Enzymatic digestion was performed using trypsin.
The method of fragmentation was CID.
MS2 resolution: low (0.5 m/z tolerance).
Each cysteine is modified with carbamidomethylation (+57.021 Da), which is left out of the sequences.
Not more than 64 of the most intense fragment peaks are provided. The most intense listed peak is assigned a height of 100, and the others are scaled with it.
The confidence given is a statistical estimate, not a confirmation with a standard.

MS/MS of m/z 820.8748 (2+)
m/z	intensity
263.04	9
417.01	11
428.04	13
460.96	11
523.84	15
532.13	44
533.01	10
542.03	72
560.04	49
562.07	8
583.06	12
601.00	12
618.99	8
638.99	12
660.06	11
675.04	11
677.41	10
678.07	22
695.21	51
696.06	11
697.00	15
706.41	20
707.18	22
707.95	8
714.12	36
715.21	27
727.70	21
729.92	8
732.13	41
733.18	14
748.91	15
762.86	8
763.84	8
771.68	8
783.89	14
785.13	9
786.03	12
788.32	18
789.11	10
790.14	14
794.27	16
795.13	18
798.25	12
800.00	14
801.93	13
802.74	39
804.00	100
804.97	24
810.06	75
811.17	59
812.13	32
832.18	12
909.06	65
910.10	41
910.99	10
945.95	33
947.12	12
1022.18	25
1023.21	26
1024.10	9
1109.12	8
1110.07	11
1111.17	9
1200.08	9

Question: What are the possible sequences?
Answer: SVTDSEIVDYDNQR
Posterior probability: 0.99
Other possibilities: none

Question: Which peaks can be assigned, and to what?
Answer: 417.01 y3, 532.13 y4, 533.01 y4 isotope, 601.00 b6-H2O, 618.99 b6, 678.07 y5-NH3, 695.21 y5, 696.06 y5 isotope, 714.12 b7-H2O, 727.70 y12++, 732.13 b7, 733.18 b7 isotope, 810.06 y6, 909.06 y7, 910.10 y7 isotope, 945.95 b9, 947.12 b9 isotope, 1022.18 y8, 1109.12 b10

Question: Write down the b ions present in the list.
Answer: b6, b7, b9 and b10.

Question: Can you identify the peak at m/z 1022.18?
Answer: What appears at m/z 1022.18 is y8, namely the last 8 residues (IVDYDNQR), charge 1+.

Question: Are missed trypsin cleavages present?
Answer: It has none.

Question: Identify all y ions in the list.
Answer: y3, y4, y5, y6, y7, y8 and y12.